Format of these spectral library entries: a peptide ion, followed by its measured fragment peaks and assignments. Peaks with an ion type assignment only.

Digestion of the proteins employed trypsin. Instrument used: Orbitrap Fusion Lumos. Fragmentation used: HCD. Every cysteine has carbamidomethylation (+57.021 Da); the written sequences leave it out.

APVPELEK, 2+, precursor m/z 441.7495
129.102 22 y1-18
130.086 6 y1-17
141.102 29 a2
147.112 10 y1
169.097 33 b2
169.133 31 internal PV-28
197.128 22 internal PV
227.102 9 internal PE
268.165 8 b3
340.186 8 internal PEL
389.238 6 y3
406.230 20 y7^2
469.227 12 internal PELE
615.334 100 y5
714.403 24 y6
811.456 9 y7
Estimated confidence: firm, 99%

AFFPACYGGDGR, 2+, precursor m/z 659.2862
120.080 53 immonium F
136.075 31 immonium Y
175.118 12 y1
191.117 37 a2
219.112 31 b2
232.140 25 y2
461.209 11 y5
476.700 62 y9^2
550.234 30 y10^2
624.271 12 y6
784.302 20 y7
855.340 26 y8
952.393 100 y9
Estimated confidence: firm, 99%